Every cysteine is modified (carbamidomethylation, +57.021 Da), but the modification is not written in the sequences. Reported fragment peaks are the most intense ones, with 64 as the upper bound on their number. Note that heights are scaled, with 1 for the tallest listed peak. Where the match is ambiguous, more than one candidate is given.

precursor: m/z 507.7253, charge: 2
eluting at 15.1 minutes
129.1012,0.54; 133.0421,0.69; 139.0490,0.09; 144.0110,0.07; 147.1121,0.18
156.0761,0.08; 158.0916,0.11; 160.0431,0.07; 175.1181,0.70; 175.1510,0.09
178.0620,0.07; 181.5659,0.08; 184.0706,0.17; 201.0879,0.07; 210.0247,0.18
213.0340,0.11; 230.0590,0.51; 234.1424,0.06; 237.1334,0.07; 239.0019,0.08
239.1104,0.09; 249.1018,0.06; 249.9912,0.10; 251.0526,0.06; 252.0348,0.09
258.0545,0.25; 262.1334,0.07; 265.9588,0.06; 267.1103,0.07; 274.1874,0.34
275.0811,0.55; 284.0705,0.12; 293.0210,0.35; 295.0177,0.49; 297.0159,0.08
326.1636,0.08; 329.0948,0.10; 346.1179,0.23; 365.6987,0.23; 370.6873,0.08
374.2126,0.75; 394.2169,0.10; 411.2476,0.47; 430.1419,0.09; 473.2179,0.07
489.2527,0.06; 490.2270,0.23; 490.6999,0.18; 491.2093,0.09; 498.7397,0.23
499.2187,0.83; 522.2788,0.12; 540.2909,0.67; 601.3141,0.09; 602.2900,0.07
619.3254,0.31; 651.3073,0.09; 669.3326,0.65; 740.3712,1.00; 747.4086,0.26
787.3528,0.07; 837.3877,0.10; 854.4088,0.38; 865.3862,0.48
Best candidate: CNAEEHVR (0.99)
Modifications: only the fixed ones
Elemental formula: C39H63N15O15S
Precursor mass error: +1.2 ppm
Intensity explained: 52%
Protein's organism: Homo sapiens
Observed mass: 1013.436 Da
Identified fragments:
740.3712 y6
499.2187 p-NH3++
175.1181 y1
133.0421 a1
540.2909 y4
669.3326 y5
275.0811 b2
411.2476 y3
854.4088 y7
274.1874 y2
258.0545 b2-NH3
346.1179 b3
522.2788 y4-H2O
158.0916 y1-NH3
837.3877 y7-NH3
329.0948 b3-NH3
394.2169 y3-NH3
326.1636 y5-H2O++
370.6873 y6++
262.1334 y4-NH3++
267.1103 internal EH
201.0879 internal AE
237.1334 internal HV

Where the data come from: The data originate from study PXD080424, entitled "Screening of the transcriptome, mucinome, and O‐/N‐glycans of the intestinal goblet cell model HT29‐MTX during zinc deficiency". The sample comes from Homo sapiens. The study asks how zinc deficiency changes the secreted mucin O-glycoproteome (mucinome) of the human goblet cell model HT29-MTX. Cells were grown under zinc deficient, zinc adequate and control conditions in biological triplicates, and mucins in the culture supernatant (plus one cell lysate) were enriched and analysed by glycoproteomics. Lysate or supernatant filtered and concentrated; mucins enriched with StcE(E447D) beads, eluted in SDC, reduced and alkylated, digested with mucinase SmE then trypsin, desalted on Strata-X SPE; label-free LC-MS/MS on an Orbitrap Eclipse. Protease: trypsin. MS instrument: Orbitrap Eclipse | fragmentation: HCD.